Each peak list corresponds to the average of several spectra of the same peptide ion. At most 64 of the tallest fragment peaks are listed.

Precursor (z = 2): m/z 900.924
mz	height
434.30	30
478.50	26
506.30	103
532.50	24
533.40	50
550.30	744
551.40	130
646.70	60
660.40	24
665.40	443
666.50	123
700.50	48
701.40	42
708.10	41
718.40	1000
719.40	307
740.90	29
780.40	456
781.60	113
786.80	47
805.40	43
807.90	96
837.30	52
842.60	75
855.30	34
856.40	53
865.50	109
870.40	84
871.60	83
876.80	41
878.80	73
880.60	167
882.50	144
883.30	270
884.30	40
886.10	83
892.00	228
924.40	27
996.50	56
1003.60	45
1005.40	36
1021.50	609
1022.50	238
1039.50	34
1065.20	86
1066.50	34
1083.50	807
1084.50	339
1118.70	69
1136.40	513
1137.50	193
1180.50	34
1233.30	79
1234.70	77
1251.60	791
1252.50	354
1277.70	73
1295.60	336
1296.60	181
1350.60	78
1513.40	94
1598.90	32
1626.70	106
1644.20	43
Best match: VSYRPDSTDDDVYIR
Conf.: 99%
Theoretical neutral mass: 1799.8326 Da | Intensity explained: 80% | Bond coverage: 9 of 14 | Organism: Schizosaccharomyces pombe
Interpreted peaks: y3-NH3 = 434.30 | b4 = 506.30 | y4 = 550.30 | y4 M+1 = 551.40 | y5 = 665.40 | y5 M+1 = 666.50 | b6-H2O = 700.50 | b6 = 718.40 | b6 M+1 = 719.40 | y6 = 780.40 | y6 M+1 = 781.60 | b7 = 805.40 | y13++ = 807.90 | p-H2O++ = 892.00 | y8 = 996.50 | b9-H2O = 1003.60 | b9 = 1021.50 | b9 M+1 = 1022.50 | y9-NH3 = 1066.50 | y9 = 1083.50 | y9 M+1 = 1084.50 | b10 = 1136.40 | b10 M+1 = 1137.50 | y10-H2O = 1180.50 | b11 = 1251.60 | b11 M+1 = 1252.50 | y11-H2O = 1277.70 | y11 = 1295.60 | y11 M+1 = 1296.60 | b12 = 1350.60 | b14 = 1626.70

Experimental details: The sample was prepared from Schizosaccharomyces pombe. Method used for fragmentation: CID. Fragment masses are of low resolution, good to about 0.5 m/z.